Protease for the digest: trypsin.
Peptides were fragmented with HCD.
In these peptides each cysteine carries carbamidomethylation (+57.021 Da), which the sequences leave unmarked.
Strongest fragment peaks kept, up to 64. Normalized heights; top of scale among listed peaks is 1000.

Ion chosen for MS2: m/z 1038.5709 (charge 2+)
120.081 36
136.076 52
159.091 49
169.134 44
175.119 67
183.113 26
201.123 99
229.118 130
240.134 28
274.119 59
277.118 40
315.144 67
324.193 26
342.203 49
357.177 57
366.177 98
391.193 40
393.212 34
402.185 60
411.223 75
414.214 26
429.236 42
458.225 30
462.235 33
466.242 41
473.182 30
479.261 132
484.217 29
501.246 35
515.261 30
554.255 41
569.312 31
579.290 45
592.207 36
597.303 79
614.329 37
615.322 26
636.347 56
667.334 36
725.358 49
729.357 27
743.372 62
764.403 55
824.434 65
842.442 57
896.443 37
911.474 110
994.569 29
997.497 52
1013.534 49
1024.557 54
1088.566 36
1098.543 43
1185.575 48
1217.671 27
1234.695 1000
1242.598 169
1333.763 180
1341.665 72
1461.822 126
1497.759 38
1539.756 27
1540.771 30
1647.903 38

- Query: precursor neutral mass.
  Evaluating 2 × (m/z − 1.00728) gives 2075.127 Da.

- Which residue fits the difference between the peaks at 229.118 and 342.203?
  Difference 113.085, in line with leucine or isoleucine (L/I) (residue mass 113.084).

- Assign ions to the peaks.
  y1 +R = 175.119, y3 +YQ = 466.242, y5 +GL = 636.347, y6 +Q = 764.403, y7 +F = 911.474, y8 +L = 1024.557, y10 +PL = 1234.695, y11 +V = 1333.763, y12 +Q = 1461.822, y13 +W = 1647.903, b2 +EV = 229.118, b3 +L = 342.203, b4 +S = 429.236, b6 +WQ = 743.372, b7 +V = 842.442, y10-NH3 = 1217.671, b3-H2O = 324.193, b4-H2O = 411.223, b5-H2O = 597.303, b6-H2O = 725.358, b7-H2O = 824.434, a2 = 201.123, internal SW = 274.119, internal WQ = 315.144, internal WQV = 414.214, internal QGLY = 462.235, internal SWQV = 501.246, internal LSWQ = 515.261, imm F = 120.081, imm Y = 136.076, imm W = 159.091

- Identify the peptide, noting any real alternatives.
  #1 EVLSWQVPLLFQGLYQR	almost certain

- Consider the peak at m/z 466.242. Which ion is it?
  The identity of the m/z 466.242 peak is y3: the last 3 residues (YQR), charge 1+.